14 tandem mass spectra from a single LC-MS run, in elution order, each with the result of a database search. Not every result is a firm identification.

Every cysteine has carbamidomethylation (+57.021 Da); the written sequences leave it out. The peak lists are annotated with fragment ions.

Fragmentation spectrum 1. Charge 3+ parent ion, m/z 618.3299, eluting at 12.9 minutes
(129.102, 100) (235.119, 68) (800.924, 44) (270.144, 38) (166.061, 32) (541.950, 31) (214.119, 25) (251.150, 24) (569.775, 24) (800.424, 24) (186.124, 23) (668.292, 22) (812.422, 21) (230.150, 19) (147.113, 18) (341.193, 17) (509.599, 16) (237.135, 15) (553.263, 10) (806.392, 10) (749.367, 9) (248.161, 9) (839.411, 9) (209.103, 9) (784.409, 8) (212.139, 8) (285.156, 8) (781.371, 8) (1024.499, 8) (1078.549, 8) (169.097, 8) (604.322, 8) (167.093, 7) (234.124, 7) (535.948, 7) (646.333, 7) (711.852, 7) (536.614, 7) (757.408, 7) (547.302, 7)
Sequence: unassigned

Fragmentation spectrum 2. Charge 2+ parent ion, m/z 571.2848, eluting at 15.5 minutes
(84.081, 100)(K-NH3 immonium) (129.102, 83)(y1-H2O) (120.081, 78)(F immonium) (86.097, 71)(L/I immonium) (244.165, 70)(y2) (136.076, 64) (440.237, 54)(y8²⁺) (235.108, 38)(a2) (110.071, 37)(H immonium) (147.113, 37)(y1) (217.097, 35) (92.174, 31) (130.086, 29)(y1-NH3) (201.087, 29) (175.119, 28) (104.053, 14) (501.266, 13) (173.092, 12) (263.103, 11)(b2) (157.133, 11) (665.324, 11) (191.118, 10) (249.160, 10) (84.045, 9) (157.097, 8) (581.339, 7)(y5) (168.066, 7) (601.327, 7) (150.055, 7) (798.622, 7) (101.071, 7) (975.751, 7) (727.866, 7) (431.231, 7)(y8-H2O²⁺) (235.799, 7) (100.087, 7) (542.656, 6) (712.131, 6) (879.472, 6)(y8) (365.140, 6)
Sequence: FDPSNHSLPK [65%]

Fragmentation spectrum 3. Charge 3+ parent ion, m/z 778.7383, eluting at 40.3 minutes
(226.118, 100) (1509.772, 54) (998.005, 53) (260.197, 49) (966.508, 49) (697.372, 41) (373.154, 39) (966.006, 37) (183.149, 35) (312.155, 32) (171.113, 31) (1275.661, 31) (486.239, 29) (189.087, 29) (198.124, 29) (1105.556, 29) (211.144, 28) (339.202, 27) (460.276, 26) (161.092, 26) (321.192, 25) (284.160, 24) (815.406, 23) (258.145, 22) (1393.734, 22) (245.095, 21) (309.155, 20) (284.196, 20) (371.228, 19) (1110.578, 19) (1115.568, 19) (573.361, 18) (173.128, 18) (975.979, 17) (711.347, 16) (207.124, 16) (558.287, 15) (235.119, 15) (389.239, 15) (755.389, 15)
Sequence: no confident match

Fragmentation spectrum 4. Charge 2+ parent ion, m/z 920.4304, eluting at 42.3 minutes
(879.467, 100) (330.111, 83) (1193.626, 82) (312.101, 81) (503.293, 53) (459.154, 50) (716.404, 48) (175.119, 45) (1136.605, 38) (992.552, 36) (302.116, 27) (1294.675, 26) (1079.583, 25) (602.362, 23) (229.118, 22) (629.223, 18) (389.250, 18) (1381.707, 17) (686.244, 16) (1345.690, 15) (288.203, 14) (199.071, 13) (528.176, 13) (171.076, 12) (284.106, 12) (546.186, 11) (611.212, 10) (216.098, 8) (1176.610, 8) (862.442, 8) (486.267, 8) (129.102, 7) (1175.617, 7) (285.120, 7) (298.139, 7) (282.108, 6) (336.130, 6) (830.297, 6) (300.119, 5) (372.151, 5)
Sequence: no peptide assigned

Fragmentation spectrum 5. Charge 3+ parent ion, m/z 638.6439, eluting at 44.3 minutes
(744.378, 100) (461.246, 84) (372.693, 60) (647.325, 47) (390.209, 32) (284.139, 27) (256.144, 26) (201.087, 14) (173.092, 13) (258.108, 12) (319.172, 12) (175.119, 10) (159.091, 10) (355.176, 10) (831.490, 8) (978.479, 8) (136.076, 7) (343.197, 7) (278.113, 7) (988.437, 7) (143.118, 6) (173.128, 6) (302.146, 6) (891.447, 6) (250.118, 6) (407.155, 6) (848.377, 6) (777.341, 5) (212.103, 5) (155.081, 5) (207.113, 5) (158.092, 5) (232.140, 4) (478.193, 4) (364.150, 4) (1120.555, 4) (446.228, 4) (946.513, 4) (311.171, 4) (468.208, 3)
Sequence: unassigned

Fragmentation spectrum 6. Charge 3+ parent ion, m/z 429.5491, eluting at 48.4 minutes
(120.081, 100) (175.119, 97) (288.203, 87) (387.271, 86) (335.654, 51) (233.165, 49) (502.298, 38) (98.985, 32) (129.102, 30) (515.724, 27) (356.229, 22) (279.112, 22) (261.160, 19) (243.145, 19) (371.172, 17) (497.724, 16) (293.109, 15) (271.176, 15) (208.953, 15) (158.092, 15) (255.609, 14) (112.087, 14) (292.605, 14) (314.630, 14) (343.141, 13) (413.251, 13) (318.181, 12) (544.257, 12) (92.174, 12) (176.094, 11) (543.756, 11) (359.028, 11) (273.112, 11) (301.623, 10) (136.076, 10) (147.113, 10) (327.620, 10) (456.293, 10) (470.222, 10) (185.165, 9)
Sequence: none found

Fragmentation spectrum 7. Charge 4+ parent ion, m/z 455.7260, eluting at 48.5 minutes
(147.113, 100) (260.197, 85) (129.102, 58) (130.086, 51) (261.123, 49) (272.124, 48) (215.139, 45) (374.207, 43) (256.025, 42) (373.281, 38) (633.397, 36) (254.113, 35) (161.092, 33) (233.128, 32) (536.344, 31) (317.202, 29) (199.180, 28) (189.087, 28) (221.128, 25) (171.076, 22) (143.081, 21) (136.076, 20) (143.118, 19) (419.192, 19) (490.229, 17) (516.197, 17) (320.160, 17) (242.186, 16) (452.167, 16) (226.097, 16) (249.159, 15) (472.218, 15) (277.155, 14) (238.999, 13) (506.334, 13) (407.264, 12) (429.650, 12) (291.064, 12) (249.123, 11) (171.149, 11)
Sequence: unassigned

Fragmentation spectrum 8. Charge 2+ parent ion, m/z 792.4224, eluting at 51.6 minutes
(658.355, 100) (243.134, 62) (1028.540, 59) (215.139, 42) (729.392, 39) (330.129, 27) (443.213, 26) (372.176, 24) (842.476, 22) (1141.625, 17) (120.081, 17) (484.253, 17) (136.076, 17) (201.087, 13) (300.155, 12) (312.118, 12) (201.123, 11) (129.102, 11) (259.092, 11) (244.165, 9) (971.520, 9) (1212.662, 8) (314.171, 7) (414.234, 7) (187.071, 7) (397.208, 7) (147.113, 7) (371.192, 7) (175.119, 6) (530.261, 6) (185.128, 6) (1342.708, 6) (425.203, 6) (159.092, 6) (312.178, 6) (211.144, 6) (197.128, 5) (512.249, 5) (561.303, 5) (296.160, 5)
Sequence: not identified

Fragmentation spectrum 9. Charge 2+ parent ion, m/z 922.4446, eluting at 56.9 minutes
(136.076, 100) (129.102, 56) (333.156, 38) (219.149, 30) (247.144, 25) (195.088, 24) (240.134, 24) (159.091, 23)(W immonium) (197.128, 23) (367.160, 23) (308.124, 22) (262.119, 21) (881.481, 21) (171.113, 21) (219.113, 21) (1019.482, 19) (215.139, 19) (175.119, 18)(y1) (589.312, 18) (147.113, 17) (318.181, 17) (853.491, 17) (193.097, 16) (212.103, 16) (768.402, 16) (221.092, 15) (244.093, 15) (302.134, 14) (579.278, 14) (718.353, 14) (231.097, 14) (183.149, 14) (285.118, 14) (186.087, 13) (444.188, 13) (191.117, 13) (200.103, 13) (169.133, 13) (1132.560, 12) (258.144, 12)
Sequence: KM(+15.99)ASLWGTNNVDHQAR [50%]

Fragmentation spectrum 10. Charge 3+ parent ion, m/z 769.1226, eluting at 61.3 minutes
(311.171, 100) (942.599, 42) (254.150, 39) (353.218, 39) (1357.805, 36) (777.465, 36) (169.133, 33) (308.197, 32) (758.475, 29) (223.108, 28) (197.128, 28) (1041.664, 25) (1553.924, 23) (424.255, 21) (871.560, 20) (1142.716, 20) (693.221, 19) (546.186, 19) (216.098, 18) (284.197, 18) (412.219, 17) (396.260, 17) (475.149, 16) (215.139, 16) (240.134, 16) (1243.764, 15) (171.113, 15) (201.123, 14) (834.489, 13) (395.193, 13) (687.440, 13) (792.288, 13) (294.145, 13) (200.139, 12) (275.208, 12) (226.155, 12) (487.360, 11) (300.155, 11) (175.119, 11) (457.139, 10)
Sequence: unassigned

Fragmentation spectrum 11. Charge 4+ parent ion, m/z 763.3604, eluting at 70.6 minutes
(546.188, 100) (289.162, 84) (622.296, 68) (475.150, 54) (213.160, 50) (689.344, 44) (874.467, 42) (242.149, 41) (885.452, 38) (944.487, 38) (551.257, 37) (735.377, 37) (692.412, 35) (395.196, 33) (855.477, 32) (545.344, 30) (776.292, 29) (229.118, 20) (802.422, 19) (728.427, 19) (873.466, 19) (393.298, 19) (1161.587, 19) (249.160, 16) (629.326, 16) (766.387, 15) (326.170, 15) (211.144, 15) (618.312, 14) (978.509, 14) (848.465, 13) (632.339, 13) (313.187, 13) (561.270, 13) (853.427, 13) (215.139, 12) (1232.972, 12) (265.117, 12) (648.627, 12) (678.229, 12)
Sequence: no reliable match

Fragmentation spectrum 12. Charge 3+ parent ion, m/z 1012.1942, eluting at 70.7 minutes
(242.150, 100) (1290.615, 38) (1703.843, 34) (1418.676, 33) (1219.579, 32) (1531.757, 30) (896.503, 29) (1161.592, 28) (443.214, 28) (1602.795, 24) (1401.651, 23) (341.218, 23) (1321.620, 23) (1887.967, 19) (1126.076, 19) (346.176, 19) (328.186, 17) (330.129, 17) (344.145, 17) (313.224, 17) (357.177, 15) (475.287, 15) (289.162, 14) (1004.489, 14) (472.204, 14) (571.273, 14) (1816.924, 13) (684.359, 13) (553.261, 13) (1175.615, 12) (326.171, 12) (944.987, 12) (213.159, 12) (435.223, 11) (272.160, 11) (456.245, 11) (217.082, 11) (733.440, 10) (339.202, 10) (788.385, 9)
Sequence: unassigned

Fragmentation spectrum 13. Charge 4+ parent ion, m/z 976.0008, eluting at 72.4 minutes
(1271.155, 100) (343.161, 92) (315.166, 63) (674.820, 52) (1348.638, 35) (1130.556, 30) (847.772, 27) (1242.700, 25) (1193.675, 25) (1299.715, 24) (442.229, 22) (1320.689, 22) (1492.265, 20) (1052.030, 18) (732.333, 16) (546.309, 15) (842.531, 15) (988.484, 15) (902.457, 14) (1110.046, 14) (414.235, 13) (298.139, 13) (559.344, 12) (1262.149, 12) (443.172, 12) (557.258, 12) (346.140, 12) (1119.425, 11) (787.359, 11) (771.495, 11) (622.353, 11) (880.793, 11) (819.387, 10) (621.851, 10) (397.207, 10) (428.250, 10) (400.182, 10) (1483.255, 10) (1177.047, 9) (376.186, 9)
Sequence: no confident match

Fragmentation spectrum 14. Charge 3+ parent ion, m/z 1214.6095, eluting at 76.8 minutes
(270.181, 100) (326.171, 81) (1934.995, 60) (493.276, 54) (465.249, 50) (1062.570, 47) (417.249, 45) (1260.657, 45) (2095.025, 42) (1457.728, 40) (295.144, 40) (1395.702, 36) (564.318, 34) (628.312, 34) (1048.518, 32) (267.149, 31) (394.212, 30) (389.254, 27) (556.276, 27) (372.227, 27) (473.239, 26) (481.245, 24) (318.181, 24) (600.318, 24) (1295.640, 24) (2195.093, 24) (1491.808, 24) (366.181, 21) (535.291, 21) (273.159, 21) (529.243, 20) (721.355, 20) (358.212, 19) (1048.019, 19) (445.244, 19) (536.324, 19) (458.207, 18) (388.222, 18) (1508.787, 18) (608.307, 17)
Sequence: unknown
Part of the spectrum fits: AVVFFYPLDFTFVCPSELIAFDNRLADFQAK (3+), giving b3 (270.181); b4 (417.249); y4 (493.276); b5 (564.318); y5 (608.307); y9 (1062.570); y12 (1395.702); y13 (1508.787); y17 (1934.995); y18 (2095.025)

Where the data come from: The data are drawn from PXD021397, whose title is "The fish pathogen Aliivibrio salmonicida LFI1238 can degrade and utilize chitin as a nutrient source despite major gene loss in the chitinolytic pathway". The sample was obtained from Aliivibrio salmonicida LFI1238. Protein cleavage by trypsin. Instrument: Q Exactive (fragmentation by HCD).